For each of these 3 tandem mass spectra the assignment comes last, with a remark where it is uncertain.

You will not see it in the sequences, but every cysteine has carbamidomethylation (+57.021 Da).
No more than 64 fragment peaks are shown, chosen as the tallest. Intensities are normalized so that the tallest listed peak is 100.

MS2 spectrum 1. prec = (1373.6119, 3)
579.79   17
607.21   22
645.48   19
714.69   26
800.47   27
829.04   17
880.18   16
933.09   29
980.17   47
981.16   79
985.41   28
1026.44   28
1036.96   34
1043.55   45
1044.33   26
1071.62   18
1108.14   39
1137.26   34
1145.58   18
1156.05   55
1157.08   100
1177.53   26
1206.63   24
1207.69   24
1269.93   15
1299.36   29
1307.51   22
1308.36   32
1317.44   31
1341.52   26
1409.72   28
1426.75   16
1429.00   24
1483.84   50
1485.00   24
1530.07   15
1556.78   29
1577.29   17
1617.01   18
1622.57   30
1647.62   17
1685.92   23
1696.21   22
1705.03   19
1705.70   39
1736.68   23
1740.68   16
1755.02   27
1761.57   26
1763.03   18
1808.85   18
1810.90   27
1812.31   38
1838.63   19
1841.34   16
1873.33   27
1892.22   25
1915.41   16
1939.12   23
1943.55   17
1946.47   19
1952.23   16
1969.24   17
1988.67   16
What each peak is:
y22^2: 1156.05
y18^2: 980.17
y8: 1043.55
y33^2: 1812.31
y19^2: 1036.96
b10: 1317.44
y30^2: 1622.57
y8-NH3: 1026.44
y12-NH3: 1409.72
y32^2: 1761.57
y23^2: 1206.63
y25^2: 1307.51
y5: 645.48
b15: 1808.85
y12: 1426.75
Ranking: {"FGYETDYDYYSTSDTPAAISGTDGN[+0.9840]GNVLPWDKLEQK": 0.75}

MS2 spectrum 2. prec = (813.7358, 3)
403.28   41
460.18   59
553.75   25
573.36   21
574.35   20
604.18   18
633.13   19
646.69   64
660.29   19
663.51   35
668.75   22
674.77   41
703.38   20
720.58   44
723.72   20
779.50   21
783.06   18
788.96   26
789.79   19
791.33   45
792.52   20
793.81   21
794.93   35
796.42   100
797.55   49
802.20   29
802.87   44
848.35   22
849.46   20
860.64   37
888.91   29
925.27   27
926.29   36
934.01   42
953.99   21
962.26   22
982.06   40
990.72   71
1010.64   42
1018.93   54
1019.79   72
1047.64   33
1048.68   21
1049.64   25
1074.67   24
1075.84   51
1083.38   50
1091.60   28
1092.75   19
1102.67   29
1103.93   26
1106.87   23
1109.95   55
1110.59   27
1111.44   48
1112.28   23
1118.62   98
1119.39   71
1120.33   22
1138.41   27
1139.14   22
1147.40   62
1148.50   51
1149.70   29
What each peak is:
b17^2: 796.42
b13^2: 646.69
y11 or b23^2: 1147.40
b22^2: 1083.38
b19^2: 925.27
y7: 848.35
y5-H2O: 573.36
Ranking: {"AIASGMMLAIMMANAGGAWDNSKK": 0.30}

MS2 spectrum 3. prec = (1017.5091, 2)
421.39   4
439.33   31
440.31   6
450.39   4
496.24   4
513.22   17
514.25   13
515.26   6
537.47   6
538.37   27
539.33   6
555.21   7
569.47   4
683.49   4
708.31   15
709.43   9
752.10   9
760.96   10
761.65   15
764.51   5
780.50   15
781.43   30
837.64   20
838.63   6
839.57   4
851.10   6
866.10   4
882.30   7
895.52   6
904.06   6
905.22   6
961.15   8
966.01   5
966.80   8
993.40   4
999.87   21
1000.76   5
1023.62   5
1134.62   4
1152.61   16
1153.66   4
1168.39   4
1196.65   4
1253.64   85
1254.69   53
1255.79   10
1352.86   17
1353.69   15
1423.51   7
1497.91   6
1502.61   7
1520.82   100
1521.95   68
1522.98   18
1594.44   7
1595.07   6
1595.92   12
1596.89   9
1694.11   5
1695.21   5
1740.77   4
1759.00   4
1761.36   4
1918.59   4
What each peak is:
y14: 1520.82
y11: 1253.64
y14 iso1: 1521.95
y11 iso1: 1254.69
y3: 439.33
b8: 781.43
y4: 538.37
y7: 837.64
y12: 1352.86
y10: 1152.61
y12 iso1: 1353.69
y6: 708.31
b16: 1595.92
y14^2: 760.96
y14-H2O^2: 752.10
b16 iso1: 1596.89
y8: 966.80
y18^2: 961.15
y7 iso1: 838.63
y3 iso1: 440.31
y4 iso1: 539.33
b8-NH3: 764.51
y9: 1023.62
b17: 1759.00
y10 iso1: 1153.66
b10-H2O: 993.40
y3-H2O: 421.39
b5-H2O: 496.24
y10-H2O: 1134.62
b17-H2O: 1740.77
Ranking: {"LIN[+0.9840]GDPAVTEGEEGLVYTR": 0.85}

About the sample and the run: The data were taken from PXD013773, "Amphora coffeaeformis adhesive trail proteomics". The biological source of the sample is Amphora coffeiformis. The study identifies the proteins of the adhesive trails secreted by the gliding fouling diatom Amphora coffeaeformis. Adhesive material was analysed crude or as a gel-filtration-purified high-molecular-weight (HMW) component, either native or deglycosylated with anhydrous HF, by GeLC-MS/MS, with each gel lane cut into slices. Digestion: trypsin. Fragment m/z values are accurate only to about 0.5.